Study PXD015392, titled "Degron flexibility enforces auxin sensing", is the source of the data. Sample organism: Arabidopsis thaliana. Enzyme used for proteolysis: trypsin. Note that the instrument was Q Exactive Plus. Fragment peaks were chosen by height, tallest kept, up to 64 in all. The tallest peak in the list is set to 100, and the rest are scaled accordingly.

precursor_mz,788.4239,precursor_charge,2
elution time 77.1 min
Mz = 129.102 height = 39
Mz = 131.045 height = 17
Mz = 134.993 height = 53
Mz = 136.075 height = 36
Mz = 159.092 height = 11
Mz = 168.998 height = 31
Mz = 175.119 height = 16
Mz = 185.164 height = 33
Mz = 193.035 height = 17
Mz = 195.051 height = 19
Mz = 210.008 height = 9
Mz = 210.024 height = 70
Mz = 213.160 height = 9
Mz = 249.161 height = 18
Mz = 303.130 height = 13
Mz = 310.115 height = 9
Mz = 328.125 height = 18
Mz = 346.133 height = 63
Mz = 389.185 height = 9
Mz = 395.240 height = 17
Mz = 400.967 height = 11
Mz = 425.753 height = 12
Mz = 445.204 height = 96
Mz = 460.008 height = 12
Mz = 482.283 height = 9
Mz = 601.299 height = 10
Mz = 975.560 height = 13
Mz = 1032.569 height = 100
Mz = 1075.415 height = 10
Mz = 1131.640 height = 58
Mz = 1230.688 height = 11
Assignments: y1+ +R at 175.119 | y4+ +GLH at 482.283 | y7++ +PPI at 395.240 | y8+ +W at 975.560 | y9+ +G at 1032.569 | y10+ +V at 1131.640 | b1+ +(carb)-S at 131.045 | b3+ +SQ at 346.133 | b4+ +V at 445.204 | b6+ +VG at 601.299 | b3-H2O+ at 328.125 | W immonium at 159.092
Leading candidate: (carb)-SSQVVGWPPIGLHR (highly likely)
PTMs: carbamylation on the N-terminus; Chemical formula: C71H110N22O19; Calculated mass: 1574.8318 Da; Backbone bonds with an ion: 8 of 13; Order not shown by the fragments: S2-Q3, P8-I10, G11-H13